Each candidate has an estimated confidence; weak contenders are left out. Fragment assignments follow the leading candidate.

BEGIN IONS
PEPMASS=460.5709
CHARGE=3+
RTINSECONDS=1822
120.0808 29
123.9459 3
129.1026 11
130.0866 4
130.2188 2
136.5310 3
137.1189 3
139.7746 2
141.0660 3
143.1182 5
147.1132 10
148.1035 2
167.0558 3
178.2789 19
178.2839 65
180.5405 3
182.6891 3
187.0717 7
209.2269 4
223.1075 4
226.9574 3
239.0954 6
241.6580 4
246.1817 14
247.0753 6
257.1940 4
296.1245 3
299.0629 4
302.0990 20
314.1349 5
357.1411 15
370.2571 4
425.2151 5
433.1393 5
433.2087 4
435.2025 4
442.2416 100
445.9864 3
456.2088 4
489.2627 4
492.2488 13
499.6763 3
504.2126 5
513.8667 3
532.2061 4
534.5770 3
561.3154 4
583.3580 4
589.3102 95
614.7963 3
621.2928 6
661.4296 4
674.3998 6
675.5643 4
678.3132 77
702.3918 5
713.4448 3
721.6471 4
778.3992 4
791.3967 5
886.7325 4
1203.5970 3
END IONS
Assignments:
- 120.08: immonium F
- 129.10: y1-H2O
- 130.09: y1-NH3
- 147.11: y1
- 187.07: int(GE)
- 246.18: y2
- 247.08: int(DM)
- 302.10: int(GED)
- 425.22: b4-NH3
- 433.14: int(GEDM)
- 433.21: int(LGDF)
- 442.24: b4
- 492.25: y4
- 561.32: a5
- 589.31: b5
- 621.29: y5
- 674.40: a6
- 678.31: y6
- 702.39: b6
- 791.40: y7
Proposed sequence: RLGDFLGEDMVK
Confidence in the match: confident
PTMs: none
Formula: C60H98N16O19S
Monoisotopic mass: 1378.6915 Da
Precursor error: -0.4 ppm
Share of listed intensity explained: 64%
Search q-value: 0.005
Observed mass: 1378.691 Da
Order taken from the database: R1-D4, D9-M10

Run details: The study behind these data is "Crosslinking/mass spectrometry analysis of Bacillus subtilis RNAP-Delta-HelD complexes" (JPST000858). Conditions of this sample: organism: Bacillus subtilis; material: purified RNA polymerase complex; genotype: RNAP from helD and rpoE (delta) deletion strain; treatment: HelD added; extract: SEC-enriched crosslinked peptides; fraction: SEC fraction 6. Proteins were digested with trypsin. MS/MS acquired on Orbitrap Fusion Lumos.